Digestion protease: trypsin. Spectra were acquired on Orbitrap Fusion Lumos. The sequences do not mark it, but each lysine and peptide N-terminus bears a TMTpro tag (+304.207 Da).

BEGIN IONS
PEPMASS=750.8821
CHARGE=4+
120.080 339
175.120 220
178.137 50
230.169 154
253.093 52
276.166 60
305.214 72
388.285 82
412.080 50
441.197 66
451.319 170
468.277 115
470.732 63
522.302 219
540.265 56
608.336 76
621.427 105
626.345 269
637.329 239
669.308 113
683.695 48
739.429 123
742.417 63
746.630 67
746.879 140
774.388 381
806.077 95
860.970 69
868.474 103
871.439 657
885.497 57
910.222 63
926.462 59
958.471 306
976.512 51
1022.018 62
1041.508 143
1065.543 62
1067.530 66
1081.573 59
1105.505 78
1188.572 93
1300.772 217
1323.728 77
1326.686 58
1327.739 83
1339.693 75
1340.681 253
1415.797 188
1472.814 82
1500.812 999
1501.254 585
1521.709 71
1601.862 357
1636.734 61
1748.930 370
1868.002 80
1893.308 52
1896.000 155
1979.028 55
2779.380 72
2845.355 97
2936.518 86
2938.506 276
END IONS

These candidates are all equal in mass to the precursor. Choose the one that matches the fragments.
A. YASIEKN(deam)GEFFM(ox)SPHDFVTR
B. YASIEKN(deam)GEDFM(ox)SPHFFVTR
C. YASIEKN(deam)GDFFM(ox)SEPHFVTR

The answer is YASIEKN(deam)GEFFM(ox)SPHDFVTR, option A.

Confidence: confident, 98%
Identified fragments: 175.120 (y1) | 276.166 (y2) | 522.302 (y4) | 637.329 (y5) | 774.388 (y6) | 871.439 (y7) | 958.471 (y8) | 1105.505 (y9) | 468.277 (b1) | 626.345 (b3) | 739.429 (b4) | 868.474 (b5) | 1300.772 (b6) | 1415.797 (b7) | 1472.814 (b8) | 1601.862 (b9) | 1748.930 (b10) | 1896.000 (b11) | 1022.018 (b12^2) | 1065.543 (b13^2) | 470.732 (y8-H2O^2) | 1041.508 (y9-CH4SO) | 1188.572 (y10-CH4SO) | 1521.709 (y13-CH4SO) | 1636.734 (y14-CH4SO) | 608.336 (b3-H2O) | 1979.028 (b12-CH4SO) | 1868.002 (a11) | 746.630 (p-NH3^4) | 253.093 (internal HD) | 120.080 (immonium F) | 305.214 (intact tag) | 746.879 (p-NH3^4 M+1)